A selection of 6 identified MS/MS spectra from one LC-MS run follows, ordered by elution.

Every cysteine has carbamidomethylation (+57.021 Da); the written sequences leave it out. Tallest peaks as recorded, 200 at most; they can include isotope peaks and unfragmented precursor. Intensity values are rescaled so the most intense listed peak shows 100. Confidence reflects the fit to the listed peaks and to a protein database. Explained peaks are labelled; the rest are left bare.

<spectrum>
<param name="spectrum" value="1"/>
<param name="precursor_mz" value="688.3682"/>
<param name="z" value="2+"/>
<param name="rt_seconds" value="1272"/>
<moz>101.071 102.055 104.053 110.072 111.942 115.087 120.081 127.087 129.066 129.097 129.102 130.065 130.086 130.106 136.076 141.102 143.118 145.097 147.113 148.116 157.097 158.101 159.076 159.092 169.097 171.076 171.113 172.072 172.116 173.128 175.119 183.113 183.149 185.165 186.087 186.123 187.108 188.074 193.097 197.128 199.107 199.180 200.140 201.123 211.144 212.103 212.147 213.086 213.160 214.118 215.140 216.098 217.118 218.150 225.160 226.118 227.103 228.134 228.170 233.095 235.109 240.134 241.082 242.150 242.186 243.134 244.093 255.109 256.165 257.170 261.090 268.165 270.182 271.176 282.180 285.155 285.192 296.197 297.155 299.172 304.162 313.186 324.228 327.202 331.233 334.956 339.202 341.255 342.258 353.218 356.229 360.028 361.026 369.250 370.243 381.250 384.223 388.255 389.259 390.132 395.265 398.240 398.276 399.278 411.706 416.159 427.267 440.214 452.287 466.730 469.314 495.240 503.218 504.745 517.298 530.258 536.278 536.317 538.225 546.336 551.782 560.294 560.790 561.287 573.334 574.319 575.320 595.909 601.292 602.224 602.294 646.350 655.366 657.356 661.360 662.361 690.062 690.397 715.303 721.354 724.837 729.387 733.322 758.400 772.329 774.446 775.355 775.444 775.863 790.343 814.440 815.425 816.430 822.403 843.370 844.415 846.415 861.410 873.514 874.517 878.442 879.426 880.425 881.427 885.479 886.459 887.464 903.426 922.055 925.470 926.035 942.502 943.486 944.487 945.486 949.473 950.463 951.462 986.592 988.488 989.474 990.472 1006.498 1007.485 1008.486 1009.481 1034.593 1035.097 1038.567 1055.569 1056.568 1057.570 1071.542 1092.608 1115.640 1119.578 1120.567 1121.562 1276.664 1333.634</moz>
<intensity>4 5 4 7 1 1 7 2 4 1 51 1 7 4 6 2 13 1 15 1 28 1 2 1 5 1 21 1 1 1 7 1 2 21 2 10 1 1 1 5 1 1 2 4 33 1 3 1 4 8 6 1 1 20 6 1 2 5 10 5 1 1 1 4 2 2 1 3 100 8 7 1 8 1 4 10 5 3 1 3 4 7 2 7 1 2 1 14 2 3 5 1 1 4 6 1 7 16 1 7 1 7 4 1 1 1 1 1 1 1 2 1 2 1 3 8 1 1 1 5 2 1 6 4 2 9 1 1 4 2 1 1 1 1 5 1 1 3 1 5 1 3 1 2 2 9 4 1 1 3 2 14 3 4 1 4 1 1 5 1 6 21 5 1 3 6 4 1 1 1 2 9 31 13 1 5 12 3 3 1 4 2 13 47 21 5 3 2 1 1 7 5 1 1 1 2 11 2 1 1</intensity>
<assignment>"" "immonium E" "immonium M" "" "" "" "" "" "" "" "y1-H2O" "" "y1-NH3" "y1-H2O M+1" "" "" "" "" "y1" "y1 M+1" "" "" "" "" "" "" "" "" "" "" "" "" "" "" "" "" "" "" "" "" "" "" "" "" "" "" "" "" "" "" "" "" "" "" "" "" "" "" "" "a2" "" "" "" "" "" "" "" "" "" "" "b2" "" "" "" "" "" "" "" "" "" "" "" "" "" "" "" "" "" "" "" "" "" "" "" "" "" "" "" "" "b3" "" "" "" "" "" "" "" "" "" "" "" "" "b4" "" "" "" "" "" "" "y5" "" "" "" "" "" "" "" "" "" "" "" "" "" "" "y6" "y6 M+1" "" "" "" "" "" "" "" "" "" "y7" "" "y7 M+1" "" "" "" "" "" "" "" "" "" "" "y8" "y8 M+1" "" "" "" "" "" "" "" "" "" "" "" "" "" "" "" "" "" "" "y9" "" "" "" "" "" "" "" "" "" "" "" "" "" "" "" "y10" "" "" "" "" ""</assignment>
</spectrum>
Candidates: {"MEELVLDSGVRK": "90%"}
Likely co-fragmented peptide: VGVIGAGTM(+15.99)GQGIAK (2+, m/z 687.87): b2 157.097, y2 218.150, b3 256.165, y3 331.233, b4 369.250, y4 388.255, y6 573.334, y9 878.442, y10 949.473, y11 1006.498, y12 1119.578

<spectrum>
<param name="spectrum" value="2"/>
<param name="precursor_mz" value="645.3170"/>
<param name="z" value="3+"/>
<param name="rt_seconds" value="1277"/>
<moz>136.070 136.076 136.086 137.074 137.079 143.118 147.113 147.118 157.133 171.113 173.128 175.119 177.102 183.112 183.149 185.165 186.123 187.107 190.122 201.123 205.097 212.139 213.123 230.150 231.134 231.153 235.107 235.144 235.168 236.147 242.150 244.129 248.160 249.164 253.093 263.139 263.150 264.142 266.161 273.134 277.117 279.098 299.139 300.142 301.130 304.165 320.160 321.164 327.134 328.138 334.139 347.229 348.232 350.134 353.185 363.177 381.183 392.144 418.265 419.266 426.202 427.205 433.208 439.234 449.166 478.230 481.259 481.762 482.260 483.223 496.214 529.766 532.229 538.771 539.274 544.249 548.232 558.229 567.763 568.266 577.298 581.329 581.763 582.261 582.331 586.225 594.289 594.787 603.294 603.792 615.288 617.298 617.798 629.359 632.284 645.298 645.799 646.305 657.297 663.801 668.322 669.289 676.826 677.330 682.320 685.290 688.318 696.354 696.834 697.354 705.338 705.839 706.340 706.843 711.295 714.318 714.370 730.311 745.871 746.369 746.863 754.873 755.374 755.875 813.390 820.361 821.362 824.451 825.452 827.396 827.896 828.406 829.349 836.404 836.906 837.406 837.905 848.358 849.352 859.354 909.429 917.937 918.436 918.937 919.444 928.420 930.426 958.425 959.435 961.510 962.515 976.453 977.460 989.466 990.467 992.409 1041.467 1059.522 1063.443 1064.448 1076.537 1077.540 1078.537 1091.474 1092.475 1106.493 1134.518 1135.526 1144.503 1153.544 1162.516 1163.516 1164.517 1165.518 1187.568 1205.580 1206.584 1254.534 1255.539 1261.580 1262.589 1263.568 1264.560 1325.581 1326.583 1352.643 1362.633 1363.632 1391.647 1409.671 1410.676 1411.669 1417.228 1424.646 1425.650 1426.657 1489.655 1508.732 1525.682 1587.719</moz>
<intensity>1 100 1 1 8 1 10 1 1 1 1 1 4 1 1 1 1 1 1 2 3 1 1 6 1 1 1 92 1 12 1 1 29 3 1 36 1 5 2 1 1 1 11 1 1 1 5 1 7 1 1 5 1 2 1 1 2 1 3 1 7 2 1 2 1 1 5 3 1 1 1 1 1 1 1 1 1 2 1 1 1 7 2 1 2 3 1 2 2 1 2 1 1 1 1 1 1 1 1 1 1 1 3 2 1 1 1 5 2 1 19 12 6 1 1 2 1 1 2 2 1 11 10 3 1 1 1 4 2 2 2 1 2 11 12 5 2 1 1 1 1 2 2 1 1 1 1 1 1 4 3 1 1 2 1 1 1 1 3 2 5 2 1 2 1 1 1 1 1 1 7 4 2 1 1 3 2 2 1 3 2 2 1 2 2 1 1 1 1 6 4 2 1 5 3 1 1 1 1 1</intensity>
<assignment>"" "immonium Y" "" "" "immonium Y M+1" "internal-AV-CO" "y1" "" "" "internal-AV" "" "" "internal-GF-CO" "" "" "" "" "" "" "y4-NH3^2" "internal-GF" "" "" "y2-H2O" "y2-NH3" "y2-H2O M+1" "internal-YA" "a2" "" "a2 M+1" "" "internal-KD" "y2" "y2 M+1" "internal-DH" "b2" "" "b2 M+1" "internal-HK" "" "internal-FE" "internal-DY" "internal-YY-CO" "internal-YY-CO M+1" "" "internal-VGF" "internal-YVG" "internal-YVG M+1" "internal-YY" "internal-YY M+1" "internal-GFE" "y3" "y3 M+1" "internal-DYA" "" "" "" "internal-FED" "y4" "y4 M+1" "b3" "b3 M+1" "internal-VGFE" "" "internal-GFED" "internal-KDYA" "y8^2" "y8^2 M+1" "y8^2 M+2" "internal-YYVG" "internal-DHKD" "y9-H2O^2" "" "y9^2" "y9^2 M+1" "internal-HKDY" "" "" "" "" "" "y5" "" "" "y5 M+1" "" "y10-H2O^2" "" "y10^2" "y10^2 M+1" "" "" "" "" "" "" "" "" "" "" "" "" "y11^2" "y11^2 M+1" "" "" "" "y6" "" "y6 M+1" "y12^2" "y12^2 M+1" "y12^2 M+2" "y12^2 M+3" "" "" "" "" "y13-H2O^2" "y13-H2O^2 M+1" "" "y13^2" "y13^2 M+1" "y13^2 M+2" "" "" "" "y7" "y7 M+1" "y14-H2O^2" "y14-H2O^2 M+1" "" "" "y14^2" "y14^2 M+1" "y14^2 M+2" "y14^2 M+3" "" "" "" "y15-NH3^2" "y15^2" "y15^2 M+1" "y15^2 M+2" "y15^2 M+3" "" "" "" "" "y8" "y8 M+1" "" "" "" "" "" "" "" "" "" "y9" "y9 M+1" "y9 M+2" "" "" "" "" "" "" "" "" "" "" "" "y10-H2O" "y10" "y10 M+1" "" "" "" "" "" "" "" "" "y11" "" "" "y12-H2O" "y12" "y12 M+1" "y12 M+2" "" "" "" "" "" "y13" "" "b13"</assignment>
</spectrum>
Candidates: {"VYYVGFEDHKDYAVTK": "99%"}

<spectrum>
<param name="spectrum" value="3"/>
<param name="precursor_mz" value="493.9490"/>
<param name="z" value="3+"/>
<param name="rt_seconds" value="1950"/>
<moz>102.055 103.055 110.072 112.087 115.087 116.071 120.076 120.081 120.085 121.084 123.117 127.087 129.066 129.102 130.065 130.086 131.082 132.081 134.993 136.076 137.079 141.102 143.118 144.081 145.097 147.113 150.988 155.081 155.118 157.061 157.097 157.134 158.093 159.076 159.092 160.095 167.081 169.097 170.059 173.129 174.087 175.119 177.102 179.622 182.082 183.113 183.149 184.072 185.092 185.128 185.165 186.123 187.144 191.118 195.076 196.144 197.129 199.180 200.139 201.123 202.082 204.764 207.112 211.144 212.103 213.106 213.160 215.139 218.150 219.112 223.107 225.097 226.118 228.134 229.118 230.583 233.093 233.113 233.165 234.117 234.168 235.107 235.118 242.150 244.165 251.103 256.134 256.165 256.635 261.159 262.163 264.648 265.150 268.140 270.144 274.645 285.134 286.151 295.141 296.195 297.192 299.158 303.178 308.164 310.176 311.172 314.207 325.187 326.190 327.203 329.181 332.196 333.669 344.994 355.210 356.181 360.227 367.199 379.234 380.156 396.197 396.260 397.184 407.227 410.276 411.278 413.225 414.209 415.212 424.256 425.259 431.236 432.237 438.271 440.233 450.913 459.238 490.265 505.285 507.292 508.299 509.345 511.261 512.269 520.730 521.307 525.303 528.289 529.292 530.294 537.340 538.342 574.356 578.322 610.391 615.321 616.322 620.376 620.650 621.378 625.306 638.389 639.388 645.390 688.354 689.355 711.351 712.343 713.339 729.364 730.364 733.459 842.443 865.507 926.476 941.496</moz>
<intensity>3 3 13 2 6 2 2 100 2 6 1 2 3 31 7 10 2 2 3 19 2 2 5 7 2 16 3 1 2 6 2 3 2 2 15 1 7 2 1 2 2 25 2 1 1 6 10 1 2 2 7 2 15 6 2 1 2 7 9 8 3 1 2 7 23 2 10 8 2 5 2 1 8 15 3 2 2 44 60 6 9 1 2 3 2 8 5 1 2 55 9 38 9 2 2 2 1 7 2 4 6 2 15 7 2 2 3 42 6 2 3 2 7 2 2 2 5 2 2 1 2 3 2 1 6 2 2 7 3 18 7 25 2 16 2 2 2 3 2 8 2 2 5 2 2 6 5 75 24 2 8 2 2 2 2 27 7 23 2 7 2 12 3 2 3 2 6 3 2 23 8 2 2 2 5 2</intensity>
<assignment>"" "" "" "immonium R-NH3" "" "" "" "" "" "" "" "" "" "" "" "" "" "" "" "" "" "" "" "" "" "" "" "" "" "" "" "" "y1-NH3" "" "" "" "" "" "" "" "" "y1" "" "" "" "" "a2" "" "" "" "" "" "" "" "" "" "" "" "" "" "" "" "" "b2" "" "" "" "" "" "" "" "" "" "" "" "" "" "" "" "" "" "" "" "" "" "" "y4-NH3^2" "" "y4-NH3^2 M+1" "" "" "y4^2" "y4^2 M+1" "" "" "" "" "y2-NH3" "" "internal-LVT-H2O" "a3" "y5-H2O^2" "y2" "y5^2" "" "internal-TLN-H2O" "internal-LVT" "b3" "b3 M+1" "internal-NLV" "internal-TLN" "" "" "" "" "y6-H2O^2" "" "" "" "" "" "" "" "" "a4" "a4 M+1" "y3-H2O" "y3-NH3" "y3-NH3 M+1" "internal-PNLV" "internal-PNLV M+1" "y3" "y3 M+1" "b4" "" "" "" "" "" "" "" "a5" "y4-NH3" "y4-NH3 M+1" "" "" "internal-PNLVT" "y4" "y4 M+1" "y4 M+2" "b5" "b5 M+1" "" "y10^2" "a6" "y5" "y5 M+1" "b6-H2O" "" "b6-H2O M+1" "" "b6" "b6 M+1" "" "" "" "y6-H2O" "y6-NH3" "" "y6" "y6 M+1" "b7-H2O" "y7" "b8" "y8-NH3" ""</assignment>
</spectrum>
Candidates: {"LPNLVTLNSPQQR": "99%"}

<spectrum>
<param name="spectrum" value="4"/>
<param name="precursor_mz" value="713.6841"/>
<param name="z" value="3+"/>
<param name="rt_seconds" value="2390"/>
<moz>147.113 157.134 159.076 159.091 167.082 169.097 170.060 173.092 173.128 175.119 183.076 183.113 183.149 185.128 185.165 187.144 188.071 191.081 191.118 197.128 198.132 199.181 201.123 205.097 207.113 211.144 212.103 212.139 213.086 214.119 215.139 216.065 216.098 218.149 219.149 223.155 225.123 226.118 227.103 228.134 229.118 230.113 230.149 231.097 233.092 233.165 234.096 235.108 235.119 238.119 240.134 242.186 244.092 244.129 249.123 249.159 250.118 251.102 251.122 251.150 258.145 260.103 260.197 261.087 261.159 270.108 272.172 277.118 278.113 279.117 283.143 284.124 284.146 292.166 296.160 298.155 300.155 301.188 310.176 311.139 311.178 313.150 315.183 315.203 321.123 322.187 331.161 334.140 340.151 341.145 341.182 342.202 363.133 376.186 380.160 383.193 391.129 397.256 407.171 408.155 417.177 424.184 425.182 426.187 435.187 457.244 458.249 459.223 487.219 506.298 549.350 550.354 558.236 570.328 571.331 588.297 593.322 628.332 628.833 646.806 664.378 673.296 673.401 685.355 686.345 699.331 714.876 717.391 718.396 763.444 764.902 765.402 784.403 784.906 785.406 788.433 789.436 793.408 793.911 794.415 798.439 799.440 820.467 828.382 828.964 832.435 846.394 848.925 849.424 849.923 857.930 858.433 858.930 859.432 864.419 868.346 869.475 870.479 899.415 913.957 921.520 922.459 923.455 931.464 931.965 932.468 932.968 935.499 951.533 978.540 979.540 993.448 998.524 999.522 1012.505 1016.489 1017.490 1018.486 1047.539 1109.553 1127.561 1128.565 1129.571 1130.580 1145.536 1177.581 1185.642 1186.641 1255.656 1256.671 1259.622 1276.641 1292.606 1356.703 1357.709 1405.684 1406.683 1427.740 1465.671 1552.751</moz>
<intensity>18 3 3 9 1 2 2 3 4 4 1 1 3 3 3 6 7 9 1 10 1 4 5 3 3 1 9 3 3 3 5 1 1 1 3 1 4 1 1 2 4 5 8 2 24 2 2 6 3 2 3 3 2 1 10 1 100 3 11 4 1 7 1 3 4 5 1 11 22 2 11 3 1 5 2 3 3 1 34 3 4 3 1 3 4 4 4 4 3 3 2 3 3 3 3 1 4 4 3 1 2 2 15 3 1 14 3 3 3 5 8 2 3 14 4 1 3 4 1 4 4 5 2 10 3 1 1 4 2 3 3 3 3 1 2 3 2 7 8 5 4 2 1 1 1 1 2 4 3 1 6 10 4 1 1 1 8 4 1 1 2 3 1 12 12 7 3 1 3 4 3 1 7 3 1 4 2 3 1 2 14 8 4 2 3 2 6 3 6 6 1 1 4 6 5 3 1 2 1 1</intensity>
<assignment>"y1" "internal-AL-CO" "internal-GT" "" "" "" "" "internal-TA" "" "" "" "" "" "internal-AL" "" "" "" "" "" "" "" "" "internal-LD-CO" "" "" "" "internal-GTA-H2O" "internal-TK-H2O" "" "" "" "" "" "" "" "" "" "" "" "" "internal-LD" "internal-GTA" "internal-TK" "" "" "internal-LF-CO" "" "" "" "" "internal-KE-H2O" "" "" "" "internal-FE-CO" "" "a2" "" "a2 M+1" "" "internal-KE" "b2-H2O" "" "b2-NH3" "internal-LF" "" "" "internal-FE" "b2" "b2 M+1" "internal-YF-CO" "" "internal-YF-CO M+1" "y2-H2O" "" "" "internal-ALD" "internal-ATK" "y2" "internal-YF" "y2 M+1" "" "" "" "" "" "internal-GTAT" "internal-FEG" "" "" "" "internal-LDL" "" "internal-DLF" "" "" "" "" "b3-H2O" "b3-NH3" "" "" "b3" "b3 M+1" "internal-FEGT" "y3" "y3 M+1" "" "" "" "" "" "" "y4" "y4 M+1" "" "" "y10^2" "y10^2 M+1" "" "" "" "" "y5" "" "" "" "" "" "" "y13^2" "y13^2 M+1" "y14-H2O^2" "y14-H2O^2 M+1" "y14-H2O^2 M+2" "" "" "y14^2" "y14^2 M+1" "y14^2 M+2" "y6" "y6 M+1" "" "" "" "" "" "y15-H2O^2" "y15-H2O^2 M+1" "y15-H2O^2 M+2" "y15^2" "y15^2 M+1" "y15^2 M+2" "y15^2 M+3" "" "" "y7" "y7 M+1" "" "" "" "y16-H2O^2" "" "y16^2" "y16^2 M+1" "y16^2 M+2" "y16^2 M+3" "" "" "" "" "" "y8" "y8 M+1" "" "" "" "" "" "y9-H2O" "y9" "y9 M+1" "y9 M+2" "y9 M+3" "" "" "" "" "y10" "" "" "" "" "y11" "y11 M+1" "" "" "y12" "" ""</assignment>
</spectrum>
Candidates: {"NYFEGTATKEEALDLFYK": "99%"}

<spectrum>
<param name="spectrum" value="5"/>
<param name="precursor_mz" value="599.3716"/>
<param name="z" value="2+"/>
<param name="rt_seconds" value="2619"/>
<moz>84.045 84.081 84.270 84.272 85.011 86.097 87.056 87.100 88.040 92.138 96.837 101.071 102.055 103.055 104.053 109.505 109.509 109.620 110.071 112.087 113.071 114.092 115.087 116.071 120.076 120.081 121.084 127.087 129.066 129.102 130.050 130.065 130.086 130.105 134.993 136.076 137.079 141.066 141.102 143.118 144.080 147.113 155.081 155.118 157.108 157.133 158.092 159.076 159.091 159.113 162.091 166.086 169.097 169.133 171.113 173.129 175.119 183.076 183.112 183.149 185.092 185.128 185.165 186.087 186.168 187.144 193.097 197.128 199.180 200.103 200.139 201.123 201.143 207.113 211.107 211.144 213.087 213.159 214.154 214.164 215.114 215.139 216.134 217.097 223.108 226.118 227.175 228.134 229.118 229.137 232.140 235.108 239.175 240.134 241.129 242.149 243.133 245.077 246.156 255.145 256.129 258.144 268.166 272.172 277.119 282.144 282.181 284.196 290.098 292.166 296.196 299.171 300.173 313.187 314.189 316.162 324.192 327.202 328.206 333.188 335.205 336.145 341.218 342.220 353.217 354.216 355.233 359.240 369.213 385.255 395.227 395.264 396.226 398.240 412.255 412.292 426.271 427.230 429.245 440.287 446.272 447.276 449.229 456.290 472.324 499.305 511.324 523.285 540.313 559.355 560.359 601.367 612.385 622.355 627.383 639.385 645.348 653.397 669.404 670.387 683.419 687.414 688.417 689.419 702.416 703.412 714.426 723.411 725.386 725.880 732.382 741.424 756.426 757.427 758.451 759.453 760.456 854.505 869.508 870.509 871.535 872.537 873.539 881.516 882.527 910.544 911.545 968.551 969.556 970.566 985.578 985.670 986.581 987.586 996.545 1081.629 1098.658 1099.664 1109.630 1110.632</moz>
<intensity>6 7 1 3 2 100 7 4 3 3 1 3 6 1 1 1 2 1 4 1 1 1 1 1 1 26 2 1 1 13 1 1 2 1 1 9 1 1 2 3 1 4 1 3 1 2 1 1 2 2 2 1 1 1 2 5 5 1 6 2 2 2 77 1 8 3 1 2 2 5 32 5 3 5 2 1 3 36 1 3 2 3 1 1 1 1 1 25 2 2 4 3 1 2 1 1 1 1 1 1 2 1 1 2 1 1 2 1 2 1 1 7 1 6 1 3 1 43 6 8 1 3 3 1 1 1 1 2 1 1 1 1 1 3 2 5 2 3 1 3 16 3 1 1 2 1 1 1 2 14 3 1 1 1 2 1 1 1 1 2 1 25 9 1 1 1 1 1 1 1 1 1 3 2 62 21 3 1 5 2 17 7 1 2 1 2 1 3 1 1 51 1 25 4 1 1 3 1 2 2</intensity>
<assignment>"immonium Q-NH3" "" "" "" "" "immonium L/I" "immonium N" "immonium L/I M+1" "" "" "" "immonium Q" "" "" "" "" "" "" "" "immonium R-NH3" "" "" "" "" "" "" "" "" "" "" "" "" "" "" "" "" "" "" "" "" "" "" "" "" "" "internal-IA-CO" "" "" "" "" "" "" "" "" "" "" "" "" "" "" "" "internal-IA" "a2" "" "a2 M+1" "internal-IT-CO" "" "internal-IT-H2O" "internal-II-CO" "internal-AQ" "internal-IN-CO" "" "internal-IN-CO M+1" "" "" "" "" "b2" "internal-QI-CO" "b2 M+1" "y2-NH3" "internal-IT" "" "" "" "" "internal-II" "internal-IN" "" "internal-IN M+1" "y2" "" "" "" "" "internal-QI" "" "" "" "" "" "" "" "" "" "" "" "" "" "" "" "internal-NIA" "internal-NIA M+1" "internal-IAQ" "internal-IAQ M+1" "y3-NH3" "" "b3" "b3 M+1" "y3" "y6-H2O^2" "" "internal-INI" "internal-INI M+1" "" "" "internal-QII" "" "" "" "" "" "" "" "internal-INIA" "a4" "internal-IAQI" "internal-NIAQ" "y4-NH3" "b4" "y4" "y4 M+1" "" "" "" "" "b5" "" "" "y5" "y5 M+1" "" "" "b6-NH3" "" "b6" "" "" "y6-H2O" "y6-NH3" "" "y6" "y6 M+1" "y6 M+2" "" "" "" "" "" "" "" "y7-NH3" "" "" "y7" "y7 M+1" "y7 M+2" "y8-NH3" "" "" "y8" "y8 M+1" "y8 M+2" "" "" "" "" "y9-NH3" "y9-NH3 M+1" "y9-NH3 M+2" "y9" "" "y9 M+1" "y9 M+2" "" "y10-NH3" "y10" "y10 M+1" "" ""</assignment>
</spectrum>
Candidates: {"VINIAQIITRG": "99%"}

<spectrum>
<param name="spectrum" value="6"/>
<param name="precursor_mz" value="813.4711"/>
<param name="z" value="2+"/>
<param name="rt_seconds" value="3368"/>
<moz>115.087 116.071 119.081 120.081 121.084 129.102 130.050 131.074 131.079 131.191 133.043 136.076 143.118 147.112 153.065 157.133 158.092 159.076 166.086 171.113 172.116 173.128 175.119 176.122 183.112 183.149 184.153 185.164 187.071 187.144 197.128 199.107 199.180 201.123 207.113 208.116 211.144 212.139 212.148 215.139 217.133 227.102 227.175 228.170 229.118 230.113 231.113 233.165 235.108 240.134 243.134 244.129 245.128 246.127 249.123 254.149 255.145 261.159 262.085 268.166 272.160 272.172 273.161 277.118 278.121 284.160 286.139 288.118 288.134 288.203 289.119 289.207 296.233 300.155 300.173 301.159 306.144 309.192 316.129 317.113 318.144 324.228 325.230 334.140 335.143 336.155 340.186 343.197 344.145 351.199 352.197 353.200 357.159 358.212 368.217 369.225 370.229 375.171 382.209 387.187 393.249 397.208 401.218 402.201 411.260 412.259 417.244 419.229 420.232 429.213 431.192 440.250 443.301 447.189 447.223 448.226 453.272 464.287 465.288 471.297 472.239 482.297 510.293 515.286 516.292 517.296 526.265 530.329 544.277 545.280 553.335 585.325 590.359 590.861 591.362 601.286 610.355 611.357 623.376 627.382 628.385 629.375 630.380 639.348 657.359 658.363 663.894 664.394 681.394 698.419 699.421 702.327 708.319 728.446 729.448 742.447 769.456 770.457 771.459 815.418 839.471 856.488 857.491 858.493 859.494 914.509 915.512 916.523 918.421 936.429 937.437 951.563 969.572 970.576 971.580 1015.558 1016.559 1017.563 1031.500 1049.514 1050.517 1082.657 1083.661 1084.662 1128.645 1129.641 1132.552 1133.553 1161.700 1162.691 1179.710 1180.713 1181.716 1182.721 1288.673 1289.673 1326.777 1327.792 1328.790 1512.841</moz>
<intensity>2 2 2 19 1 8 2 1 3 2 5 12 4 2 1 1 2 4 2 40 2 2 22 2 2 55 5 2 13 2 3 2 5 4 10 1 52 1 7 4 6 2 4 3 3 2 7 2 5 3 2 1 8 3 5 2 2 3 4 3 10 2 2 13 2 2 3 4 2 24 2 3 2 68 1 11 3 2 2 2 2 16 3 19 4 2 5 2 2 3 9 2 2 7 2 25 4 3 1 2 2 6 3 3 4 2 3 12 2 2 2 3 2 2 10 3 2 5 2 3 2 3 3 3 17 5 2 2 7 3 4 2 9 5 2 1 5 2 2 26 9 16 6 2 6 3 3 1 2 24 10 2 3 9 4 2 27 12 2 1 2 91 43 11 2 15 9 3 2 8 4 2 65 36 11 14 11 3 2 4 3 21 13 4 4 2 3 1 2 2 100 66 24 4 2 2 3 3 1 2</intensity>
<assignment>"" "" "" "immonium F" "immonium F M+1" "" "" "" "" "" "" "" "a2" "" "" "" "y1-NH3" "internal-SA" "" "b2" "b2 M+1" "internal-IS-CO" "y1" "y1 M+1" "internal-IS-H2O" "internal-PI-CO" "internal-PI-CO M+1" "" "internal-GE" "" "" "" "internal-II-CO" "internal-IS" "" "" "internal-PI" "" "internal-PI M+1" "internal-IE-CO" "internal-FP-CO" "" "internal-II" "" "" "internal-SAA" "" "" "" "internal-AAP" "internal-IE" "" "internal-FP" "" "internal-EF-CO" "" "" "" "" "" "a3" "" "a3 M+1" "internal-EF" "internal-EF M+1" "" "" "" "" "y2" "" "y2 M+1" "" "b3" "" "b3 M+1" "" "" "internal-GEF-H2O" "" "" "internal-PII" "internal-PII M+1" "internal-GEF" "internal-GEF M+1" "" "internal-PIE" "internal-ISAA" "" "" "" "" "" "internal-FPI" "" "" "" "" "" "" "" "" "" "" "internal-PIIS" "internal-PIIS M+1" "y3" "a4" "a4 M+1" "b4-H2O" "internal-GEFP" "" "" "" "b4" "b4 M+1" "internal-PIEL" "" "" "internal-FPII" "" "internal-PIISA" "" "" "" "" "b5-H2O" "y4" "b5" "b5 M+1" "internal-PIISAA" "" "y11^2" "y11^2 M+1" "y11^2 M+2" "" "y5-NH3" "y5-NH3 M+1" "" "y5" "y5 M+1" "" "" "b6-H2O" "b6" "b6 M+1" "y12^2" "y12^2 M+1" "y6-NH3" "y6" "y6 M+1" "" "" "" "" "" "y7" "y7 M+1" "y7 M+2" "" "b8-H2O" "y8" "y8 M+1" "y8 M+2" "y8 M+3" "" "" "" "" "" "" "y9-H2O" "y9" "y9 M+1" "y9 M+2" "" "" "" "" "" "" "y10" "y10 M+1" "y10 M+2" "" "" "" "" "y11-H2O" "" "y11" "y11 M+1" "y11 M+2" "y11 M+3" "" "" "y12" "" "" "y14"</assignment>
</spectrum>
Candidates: {"LGEFPIISAAPIELR": "99%"}

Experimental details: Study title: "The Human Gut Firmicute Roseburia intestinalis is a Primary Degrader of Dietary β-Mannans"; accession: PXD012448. The sample derives from Roseburia intestinalis L1-82. The sample: strain: L1-82; genome: PRJNA30005; medium: YCFA with 0.5% acetylated galactoglucomannan; time: mid-exponential phase. The protein sample was treated with trypsin for digestion. These are HCD spectra acquired on Q Exactive.